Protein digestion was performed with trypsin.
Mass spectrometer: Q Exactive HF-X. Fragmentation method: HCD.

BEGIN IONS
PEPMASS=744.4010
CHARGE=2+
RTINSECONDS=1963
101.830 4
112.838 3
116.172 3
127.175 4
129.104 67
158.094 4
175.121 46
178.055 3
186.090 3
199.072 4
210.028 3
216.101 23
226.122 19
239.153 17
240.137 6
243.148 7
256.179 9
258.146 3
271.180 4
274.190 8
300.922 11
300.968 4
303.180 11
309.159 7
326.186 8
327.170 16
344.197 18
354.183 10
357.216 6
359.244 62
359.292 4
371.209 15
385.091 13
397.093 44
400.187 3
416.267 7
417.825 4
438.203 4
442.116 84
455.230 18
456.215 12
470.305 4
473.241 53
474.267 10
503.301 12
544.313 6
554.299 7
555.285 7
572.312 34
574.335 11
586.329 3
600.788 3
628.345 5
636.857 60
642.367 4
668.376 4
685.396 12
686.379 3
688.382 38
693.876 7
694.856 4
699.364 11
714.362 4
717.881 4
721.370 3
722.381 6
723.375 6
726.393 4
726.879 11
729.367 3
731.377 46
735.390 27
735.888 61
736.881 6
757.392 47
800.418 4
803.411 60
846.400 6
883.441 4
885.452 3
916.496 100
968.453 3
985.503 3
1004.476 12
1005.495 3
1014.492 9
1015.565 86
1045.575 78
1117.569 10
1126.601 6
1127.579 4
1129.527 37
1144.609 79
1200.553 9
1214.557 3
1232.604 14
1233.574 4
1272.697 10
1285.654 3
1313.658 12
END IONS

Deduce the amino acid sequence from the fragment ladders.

The precursor has m/z 744.4010 and charge 2+, which gives a neutral mass of 1486.787 Da.

y ladder, read from the C-terminal end, beginning with water plus a proton (19.018):
y1 175.121: +156.103 = R
y2 303.180: +128.059 = Q
y3 416.267: +113.087 = L/I
y4 503.301: +87.034 = S
y5 574.335: +71.034 = A
y6 688.382: +114.047 = N
y7 803.411: +115.029 = D
y8 916.496: +113.085 = L/I
y9 1015.565: +99.069 = V
y10 1144.609: +129.044 = E
y11 1272.697: +128.088 = K
Gap between the last y ion and the whole peptide (MH+): 215.10 = a gap, perhaps N + T, or Q + S

Series: b; read from: N-terminus; start: a proton (1.007):
b2 216.101: +215.094 = a gap, perhaps N + T, or Q + S
b3 344.197: +128.096 = K
b4 473.241: +129.044 = E
b5 572.312: +99.071 = V
b6 685.396: +113.084 = L/I
b7 800.418: +115.022 = D
b9 985.503: +185.085 = a gap, perhaps A + N, or G + Q

Partial sequence: {215.094}KEVLDNASLQR. I and L are not distinguished.

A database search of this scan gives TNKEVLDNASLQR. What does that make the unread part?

TN accounts for the 215.094 gap (calc. 215.091).
Whole peptide: calculated 1486.774 Da, measured 1486.787.

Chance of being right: 99%
Fragment assignments: y1-17 at 158.094, y1 at 175.121, internal NA at 186.090, b2-17 at 199.072, b2 at 216.101, internal KE-18 at 240.137, internal NK at 243.148, internal KE at 258.146, y2 at 303.180, b3-18 at 326.186, b3-17 at 327.170, b3 at 344.197, internal KEV at 357.216, y3 at 416.267, b4-18 at 455.230, b4-17 at 456.215, internal KEVL at 470.305, b4 at 473.241, y4 at 503.301, a5 at 544.313, b5-18 at 554.299, b5-17 at 555.285, b5 at 572.312, y5 at 574.335, y11-17^2+ at 628.345, y11^2+ at 636.857, b6-17 at 668.376, b6 at 685.396, y6 at 688.382, y12^2+ at 693.876, precursor-17^2+ at 735.888, b7 at 800.418, y7 at 803.411, y8 at 916.496, b9 at 985.503, y9 at 1015.565, y10-18 at 1126.601, y10-17 at 1127.579, y10 at 1144.609, y11 at 1272.697
Likely co-fragmented peptide: VRDLSADQEDAIR [z=2] - b2 at 256.179, y3 at 359.244, b3 at 371.209, b6 at 642.367, y6 at 731.377, b7 at 757.392, y7 at 846.400, b8 at 885.452, y9 at 1004.476, b9 at 1014.492, b10 at 1129.527